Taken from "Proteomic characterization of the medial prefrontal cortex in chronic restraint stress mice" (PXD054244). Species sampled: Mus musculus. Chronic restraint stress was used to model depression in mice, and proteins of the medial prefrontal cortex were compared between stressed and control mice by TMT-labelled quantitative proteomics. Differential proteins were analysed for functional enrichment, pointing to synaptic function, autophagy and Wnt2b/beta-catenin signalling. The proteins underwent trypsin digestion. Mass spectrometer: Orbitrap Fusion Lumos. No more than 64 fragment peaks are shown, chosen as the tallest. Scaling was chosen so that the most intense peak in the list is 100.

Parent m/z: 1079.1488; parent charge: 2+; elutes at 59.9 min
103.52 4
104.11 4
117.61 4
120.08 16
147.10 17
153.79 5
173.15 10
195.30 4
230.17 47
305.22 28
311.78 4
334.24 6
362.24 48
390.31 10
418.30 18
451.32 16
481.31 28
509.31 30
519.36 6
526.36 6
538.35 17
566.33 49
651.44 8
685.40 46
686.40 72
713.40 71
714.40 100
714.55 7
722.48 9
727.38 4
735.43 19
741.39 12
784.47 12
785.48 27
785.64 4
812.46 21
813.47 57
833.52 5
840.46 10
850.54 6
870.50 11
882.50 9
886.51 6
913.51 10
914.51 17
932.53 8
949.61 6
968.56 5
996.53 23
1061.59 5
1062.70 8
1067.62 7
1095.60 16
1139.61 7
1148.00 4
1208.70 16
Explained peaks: {"305.22": "whole tag", "996.53": "b_6", "735.43": "b_4", "418.30": "b_1", "538.35": "y_2", "1095.60": "b_7", "120.08": "imm F", "451.32": "y_1", "1208.70": "b_8", "870.50": "y_13++", "390.31": "a_1", "722.48": "y_4", "882.50": "b_5", "651.44": "y_3", "1062.70": "y_7", "850.54": "y_5", "949.61": "y_6", "519.36": "b_2", "833.52": "y_5-NH3"}
Call: [TMTpro]-LTTDFNVIVQALSK[TMTpro]
Estimated probability: 99%
Other candidates: none in contention
Molecular formula: C86[13C]14H167N19[15N]4O28
Calculated mass: 2156.2702 Da
Mass error: +6.0 ppm
Explained intensity: 24%
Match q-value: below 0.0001
Taxon: Mus musculus
Measured neutral mass: 2156.283 Da
Stretches of unproven order: T3-D4